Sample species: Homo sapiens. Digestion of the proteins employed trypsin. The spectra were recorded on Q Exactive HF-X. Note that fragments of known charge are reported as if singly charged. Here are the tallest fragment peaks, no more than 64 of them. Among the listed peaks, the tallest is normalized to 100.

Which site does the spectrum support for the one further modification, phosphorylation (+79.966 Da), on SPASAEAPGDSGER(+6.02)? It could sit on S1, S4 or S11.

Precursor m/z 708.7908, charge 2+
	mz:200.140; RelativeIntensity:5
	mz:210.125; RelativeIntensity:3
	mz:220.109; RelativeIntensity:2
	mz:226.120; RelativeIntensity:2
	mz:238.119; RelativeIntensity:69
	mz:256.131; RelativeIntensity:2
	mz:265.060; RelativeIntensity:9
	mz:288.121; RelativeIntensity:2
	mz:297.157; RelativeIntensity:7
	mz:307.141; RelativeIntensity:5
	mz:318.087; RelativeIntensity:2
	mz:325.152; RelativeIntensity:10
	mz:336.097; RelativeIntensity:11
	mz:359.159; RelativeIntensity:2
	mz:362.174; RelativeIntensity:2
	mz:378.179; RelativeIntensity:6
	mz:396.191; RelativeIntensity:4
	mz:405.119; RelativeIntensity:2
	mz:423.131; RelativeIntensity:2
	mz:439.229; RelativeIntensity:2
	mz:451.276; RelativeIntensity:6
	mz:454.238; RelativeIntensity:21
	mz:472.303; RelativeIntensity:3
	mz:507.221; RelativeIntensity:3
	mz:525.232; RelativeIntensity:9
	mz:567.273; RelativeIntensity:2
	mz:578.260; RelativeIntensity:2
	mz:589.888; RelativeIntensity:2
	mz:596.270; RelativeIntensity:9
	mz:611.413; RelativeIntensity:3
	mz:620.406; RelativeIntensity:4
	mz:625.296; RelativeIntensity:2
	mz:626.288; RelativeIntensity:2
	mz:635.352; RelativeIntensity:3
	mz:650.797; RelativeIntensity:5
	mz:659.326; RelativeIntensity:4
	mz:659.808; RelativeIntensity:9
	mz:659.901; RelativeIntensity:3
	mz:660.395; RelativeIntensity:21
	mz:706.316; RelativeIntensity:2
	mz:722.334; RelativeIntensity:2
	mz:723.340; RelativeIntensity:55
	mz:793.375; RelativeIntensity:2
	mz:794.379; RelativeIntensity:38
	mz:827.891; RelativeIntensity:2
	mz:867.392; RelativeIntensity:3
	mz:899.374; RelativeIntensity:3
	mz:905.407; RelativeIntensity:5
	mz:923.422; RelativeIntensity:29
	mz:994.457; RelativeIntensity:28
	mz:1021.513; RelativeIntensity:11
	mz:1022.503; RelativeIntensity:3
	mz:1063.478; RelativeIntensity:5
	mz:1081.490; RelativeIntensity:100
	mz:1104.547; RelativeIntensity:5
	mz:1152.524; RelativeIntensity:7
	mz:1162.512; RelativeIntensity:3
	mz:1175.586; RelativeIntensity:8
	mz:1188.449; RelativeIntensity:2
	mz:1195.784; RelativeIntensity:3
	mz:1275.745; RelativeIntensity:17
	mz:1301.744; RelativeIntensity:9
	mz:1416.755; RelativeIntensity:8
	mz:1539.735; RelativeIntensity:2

The modified site is S1, giving S(+79.97)PASAEAPGDSGER(+6.02). Putting the modification on S1 matches b2 at 265.060, b3 at 336.097 and y11 at 1081.490; putting it on S4 does not. Judged by y7 at 723.340, y8 at 794.379 and y11 at 1081.490, the fit is to S1 and not to S11.

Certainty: firm
Fragment annotation: 1081.490 [y11], 238.119 [b3-H3PO4], 723.340 [y7], 794.379 [y8], 923.422 [y9], 994.457 [y10], 454.238 [y4], 336.097 [b3], 325.152 [b4-H3PO4], 596.270 [b7-H3PO4], 265.060 [b2], 525.232 [b6-H3PO4], 659.808 [precursor-H3PO4++], 1152.524 [y12], 1063.478 [y11-H2O], 905.407 [y9-H2O], 396.191 [b5-H3PO4], 626.288 [y6], 318.087 [b3-H2O], 625.296 [y13++], 359.159 [int ASAE], 405.119 [b4-H2O], 288.121 [int SAE], 256.131 [int PAS], 423.131 [b4], 226.120 [int APG], 706.316 [y7-NH3], 362.174 [y7++]